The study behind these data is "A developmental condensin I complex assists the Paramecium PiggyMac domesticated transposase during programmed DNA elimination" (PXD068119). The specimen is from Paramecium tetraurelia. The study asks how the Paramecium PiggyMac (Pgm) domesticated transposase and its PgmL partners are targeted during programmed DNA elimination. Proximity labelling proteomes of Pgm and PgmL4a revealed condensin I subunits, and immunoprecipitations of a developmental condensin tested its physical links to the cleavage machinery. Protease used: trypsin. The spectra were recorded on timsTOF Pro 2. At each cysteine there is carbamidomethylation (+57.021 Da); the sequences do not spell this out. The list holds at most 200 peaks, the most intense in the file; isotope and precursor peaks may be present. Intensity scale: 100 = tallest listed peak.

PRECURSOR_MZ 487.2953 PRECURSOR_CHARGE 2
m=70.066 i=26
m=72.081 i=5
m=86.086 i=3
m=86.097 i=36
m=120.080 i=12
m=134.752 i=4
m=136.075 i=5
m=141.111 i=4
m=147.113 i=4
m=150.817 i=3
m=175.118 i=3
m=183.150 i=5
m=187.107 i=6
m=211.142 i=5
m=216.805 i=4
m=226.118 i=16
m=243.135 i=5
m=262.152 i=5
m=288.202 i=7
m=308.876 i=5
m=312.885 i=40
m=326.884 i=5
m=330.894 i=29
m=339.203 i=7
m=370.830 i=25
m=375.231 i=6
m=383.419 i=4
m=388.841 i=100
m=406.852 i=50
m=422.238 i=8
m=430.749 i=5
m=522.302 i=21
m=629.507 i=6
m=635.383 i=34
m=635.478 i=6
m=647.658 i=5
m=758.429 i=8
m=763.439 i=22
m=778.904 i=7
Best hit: LPQLFISR, 99%
PTMs: none; Chemical formula: C46H76N12O11; Calculated mass: 972.5757 Da; Mass error: +0.4 ppm; Share of listed intensity explained: 35%; From protein: RING-type domain-containing protein (GSPATT00018799001, A0DNI6); Organism: Paramecium tetraurelia; Measured neutral mass: 972.576 Da; Residues the ladder does not order: none
Labelled peaks: 70.07: P immonium | 86.10: L/I immonium | 120.08: F immonium | 175.12: y1 | 183.15: a2 | 211.14: b2 | 262.15: y2 | 339.20: b3 | 375.23: y3 | 422.24: y7-NH3++ | 430.75: y7++ | 522.30: y4 | 635.38: y5 | 763.44: y6